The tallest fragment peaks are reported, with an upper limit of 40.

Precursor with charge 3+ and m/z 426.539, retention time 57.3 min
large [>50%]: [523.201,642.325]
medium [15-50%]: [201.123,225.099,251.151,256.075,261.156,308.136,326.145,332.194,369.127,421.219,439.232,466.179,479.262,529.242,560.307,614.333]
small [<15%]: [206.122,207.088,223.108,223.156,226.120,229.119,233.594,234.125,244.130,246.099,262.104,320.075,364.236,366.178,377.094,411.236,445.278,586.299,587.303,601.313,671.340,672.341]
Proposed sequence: LHLDYIGPC(cys)K [high, 85%]
Modified residues: cysteinylation on C9 | Formula: C56H88N14O16S2 | Calculated mass: 1276.5944 Da | Intensity explained: 54% | Backbone bonds with an ion: 7 of 9 | Order not shown by the fragments: L1-H2, C9-K10
Peak labels: {"201.12": "int. LD-CO", "223.16": "a2", "229.12": "int. LD", "233.59": "y3++", "251.15": "b2", "262.10": "y4++", "320.08": "int. PC(cys)", "364.24": "b3", "366.18": "int. HLD", "369.13": "y2", "377.09": "int. GPC(cys)", "466.18": "y3", "479.26": "b4", "523.20": "y4", "529.24": "int. HLDY", "614.33": "a5", "642.33": "b5"}

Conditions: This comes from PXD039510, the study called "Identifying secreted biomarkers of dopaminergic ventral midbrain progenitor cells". Sampled organism(s): Homo sapiens. Sample conditions: method: label-free LC-MS/MS, Q Exactive HF-X. enzyme=trypsin. Spectra were acquired by HCD fragmentation.